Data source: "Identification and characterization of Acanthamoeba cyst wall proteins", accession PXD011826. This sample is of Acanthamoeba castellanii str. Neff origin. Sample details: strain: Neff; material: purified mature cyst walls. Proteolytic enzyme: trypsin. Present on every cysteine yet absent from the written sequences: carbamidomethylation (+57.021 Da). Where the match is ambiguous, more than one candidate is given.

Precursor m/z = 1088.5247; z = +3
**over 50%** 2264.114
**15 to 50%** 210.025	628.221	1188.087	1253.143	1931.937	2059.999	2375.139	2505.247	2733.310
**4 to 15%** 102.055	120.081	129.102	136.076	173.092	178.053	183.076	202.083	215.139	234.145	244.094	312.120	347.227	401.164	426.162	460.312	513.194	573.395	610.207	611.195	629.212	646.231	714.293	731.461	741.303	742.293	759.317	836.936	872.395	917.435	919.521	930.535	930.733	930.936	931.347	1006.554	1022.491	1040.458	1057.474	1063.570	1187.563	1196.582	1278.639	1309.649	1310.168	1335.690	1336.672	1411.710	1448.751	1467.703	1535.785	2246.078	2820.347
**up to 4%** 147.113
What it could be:
- EAENSDLLQGFQVCHSLGGGTGSGMGTLLISK [secure, 99%]
Modifications: only the fixed ones | Calculated monoisotopic mass: 3262.5598 Da | Precursor error: -2.3 ppm | Explained intensity: 79% | Cleavages seen: 23 of 31 | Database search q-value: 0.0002 | From protein: Tubulin beta chain (ACA1_376740, L8HGD1) | Position in protein: 123-154 | Protein's organism: Acanthamoeba castellanii
Peak annotations: 102.06 a1; 120.08 imm. F; 129.10 y1-H2O; 147.11 y1; 173.09 a2; 183.08 b2-H2O; 202.08 internal-NS; 215.14 internal-TL; 234.15 y2; 244.09 internal-EN; 312.12 b3-H2O; 347.23 y3; 426.16 b4-H2O; 460.31 y4; 513.19 b5-H2O; 573.40 y5; 628.22 b6-H2O; 629.21 b6-NH3; 646.23 b6; 731.46 y7; 741.30 b7-H2O; 742.29 b7-NH3; 759.32 b7; 836.94 y18²⁺; 872.40 b8; 919.52 y9; 1006.55 y10; 1040.46 b10-NH3; 1057.47 b10; 1063.57 y11; 1187.56 y24-H2O²⁺; 1188.09 y24-NH3²⁺; 1196.58 y24²⁺; 1253.14 y25²⁺; 1309.65 y26²⁺; 1335.69 y15; 1448.75 y16; 1467.70 y29²⁺; 1535.79 y17; 1931.94 y20; 2060.00 y21; 2246.08 y23-H2O; 2264.11 y23; 2375.14 y24-NH3; 2505.25 y25; 2733.31 y27; 2820.35 y28